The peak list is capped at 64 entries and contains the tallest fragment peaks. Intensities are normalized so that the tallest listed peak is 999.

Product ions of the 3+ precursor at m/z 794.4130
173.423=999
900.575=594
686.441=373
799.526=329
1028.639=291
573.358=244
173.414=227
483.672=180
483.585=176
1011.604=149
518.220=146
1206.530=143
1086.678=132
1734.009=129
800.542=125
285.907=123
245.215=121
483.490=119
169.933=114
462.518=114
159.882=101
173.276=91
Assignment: ASFTEEQLADNFQTLIDVIVK
Certainty: fairly high, 90%
Mods: none; Precursor error: +0.4 ppm; Matched intensity: 45%; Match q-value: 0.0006; Protein match: Large ribosomal subunit protein uL1 (rplA, A0A3E2V0V4); Position in protein: 178-198; Species: Enterocloster citroniae
Peak assignments: y8 (900.58) | y6 (686.44) | y7 (799.53) | y9 (1028.64) | y5 (573.36) | y9-17 (1011.60) | b5-18 (518.22) | b11 (1206.53)

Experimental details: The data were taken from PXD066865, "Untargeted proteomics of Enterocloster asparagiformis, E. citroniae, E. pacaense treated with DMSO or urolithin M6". Conditions of this sample: material: cell lysate; treatment: vehicle (DMSO); time: 4 h. The peptides result from digestion with trypsin. The mass spectrometer used for acquisition was Orbitrap Fusion.